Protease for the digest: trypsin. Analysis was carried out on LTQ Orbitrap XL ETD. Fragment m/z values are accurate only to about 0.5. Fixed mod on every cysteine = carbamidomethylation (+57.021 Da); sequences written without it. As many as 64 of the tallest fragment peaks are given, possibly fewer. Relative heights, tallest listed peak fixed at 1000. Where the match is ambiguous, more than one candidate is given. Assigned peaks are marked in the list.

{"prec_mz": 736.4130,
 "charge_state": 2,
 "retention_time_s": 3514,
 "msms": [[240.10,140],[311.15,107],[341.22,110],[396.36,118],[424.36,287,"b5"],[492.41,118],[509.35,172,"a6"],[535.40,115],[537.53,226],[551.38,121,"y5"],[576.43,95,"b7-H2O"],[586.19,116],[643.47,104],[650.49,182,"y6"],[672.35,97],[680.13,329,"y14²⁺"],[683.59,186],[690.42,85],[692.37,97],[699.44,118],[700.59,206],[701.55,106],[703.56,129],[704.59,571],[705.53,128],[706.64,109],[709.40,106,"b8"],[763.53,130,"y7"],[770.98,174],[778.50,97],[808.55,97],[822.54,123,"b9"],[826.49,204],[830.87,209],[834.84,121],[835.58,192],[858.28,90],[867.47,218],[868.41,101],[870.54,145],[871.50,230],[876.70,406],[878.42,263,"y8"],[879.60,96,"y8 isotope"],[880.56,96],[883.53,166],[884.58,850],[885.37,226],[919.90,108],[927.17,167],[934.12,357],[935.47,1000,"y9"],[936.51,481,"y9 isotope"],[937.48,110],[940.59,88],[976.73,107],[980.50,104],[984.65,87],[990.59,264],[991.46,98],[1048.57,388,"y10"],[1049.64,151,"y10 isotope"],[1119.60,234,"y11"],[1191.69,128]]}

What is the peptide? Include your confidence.
LPAAALGDIVM[+15.9949]ASVK
Probability correct: 99%

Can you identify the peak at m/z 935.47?
m/z 935.47, ion y9, the last 9 residues (GDIVMASVK), charge 1+.